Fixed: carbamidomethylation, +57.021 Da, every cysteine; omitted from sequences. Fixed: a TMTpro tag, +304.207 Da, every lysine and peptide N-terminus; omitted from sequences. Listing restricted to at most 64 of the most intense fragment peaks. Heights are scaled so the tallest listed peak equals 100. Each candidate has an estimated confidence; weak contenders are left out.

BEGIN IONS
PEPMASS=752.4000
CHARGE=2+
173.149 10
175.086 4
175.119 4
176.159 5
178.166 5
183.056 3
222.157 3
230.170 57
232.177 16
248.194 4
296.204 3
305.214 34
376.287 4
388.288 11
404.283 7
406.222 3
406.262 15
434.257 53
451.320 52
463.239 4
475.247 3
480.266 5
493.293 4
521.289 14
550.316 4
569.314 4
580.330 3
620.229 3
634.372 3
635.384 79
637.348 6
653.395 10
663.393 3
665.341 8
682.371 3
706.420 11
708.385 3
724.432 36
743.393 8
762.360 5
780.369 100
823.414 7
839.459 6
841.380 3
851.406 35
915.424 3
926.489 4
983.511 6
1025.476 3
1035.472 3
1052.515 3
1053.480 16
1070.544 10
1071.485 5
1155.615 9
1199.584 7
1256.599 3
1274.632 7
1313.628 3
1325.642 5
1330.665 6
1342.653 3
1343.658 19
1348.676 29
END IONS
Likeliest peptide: ESGSDAW[Oxidation]K
Posterior probability: 0.90
Lower-ranked matches: n/a
Calculated monoisotopic mass: 1502.7862 Da
Precursor mass error: -0.5 ppm
Intensity explained: 66%
Bonds covered: 7 of 7
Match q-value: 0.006
From protein: Alpha-aminoadipic semialdehyde dehydrogenase (ALDH7A1, P49419)
Position in protein: 507-514
Species: Homo sapiens
Observed mass: 1502.785 Da
Order not shown by the fragments: none
Explained peaks: 305.214 tag ion; 406.262 a1+; 434.257 b1+; 451.320 y1+; 493.293 a2+; 521.289 b2+; 550.316 a3+; 635.384 y2-H2O+; 637.348 a4+; 653.395 y2+; 665.341 b4+; 706.420 y3-H2O+; 724.432 y3+; 743.393 p-H2O++; 762.360 b5-H2O+; 780.369 b5+; 823.414 a6+; 839.459 y4+; 851.406 b6+; 926.489 y5+; 983.511 y6+; 1035.472 b7-H2O+; 1053.480 b7+; 1070.544 y7+

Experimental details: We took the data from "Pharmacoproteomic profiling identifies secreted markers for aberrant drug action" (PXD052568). This one is from Homo sapiens. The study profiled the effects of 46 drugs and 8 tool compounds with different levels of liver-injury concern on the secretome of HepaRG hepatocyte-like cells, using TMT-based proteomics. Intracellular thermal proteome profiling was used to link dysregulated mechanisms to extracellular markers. Sample conditions: strain: HepaRG. The peptides come from proteins digested with trypsin.